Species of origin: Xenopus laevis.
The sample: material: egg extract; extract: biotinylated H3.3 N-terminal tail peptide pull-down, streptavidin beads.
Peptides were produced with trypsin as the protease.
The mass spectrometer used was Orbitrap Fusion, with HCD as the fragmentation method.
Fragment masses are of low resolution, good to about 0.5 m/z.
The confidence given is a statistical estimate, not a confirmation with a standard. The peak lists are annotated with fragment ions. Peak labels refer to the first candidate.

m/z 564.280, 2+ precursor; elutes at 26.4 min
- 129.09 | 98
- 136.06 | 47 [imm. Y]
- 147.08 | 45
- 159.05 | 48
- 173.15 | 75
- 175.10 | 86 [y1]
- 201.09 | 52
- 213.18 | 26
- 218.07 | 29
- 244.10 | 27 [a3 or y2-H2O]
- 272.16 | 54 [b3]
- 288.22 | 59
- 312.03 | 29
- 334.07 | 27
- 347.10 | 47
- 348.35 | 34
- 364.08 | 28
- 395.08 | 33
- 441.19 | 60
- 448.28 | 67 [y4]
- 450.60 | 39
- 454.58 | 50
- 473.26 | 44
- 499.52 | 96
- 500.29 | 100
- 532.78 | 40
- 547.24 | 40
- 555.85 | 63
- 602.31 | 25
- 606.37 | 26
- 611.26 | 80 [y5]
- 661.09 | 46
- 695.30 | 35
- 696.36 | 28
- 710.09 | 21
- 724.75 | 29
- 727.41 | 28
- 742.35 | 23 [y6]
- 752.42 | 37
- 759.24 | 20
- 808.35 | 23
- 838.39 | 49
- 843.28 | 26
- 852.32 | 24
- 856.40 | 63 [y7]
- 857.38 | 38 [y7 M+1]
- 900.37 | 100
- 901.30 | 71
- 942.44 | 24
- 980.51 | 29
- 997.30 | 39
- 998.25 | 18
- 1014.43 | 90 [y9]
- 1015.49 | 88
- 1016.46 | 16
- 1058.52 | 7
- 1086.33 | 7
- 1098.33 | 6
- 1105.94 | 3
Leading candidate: LGTNMYSVSR
P(correct): 99%
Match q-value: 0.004 | Neutral mass: 1126.545 Da | Order not shown by the fragments: G2-T3, S7-S9